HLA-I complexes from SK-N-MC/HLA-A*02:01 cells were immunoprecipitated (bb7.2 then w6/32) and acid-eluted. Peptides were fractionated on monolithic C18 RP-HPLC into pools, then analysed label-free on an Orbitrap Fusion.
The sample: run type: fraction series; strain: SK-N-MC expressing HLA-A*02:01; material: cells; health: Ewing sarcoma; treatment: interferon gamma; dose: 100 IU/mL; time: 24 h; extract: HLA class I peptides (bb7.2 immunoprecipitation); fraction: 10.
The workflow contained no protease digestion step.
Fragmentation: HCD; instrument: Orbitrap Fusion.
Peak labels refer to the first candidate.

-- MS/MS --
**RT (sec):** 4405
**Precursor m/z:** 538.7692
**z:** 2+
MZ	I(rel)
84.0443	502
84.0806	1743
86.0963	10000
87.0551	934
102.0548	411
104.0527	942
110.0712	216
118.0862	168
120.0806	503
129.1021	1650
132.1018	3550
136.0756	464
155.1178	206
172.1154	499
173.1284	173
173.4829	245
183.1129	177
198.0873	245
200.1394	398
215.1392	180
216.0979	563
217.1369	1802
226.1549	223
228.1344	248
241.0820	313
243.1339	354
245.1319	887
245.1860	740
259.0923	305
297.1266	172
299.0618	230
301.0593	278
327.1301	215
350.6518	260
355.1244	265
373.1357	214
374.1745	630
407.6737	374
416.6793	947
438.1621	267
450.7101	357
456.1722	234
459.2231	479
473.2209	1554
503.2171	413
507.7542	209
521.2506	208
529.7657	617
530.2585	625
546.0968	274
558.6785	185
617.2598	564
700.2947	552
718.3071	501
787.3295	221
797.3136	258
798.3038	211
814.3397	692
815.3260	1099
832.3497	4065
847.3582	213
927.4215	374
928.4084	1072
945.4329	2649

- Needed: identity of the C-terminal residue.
  Leucine or isoleucine (L/I).

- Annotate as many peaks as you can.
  {"y1": 132.1018, "y2": 245.1860, "b2": 245.1319, "b3": 374.1745, "b4": 503.2171, "b5": 617.2598, "b6": 718.3071, "b7": 832.3497, "b8": 945.4329, "b6-H2O": 700.2947, "b7-H2O": 814.3397, "b7-NH3": 815.3260, "b8-H2O": 927.4215, "b8-NH3": 928.4084, "a2": 217.1369, "precursor-H2O 2+": 529.7657, "precursor-NH3 2+": 530.2585, "internal-NT-H2O": 198.0873, "internal-NI-CO": 200.1394, "internal-LE-CO": 215.1392, "internal-NT": 216.0979, "internal-NI": 228.1344, "internal-EE-H2O": 241.0820, "internal-LE": 243.1339, "internal-EE": 259.0923, "internal-EEN-H2O": 355.1244, "internal-EEN": 373.1357, "immonium E-H2O": 84.0443, "immonium L/I": 86.0963, "immonium N": 87.0551, "immonium E": 102.0548, "immonium M": 104.0527}

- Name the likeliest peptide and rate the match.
  MLEENTNIL
How sure: 0.99

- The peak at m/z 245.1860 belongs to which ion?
  m/z 245.1860: y2, the last 2 residues (IL), charge 1+.

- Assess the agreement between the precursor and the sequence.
  The error is +1.8 ppm relative to the theoretical m/z of 538.7683.

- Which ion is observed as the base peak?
  That's immonium L/I at m/z 86.0963, in other words the immonium ion of leucine or isoleucine.